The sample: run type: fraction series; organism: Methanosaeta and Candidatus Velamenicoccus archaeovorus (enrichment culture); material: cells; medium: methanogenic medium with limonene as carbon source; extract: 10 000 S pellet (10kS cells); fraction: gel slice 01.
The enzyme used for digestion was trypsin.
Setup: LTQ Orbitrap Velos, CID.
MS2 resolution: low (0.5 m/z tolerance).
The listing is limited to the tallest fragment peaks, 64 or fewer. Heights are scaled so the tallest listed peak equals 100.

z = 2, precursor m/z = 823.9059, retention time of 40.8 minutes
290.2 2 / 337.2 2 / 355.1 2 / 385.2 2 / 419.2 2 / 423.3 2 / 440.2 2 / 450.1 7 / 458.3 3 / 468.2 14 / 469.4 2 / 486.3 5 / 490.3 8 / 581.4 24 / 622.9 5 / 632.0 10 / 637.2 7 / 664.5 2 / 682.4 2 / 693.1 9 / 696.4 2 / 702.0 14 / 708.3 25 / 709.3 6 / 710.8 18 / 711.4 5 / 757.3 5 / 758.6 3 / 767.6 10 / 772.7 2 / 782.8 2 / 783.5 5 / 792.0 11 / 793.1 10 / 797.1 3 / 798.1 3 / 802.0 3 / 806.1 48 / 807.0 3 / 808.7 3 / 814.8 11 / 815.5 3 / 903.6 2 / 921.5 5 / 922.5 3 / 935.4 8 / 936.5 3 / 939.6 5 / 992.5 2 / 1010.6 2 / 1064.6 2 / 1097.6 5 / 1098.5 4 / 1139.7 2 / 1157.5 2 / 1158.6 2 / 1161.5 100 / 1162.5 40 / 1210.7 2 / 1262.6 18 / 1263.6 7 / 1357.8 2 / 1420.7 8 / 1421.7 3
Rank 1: ILGTTPENIAM[Oxidation]AEDR, confident
Modified residues: oxidation on M11 | Backbone bonds with an ion: 10 of 14 | Observed mass: 1645.797 Da
Assigned peaks:
y10	1161.5
y10 isotope	1162.5
y6	708.3
y10^2+	581.4
y13^2+	710.8
y11	1262.6
b5-H2O or y8^2+	468.2
y13-H2O^2+	702.0
precursor-H2O^2+	814.8
y14^2+	767.6
y11^2+	632.0
y13	1420.7
y8	935.4
y4	490.3
y5	637.2
y11 isotope	1263.6
y6 isotope	709.3
b5	486.3
b9	939.6
b9-H2O	921.5
y13 isotope	1421.7
a5	458.3
y8 isotope	936.5
b13	1357.8
b11-H2O	1139.7
b10-H2O	992.5
b10	1010.6
b11	1157.5
y2	290.2
y3	419.2
b11 isotope	1158.6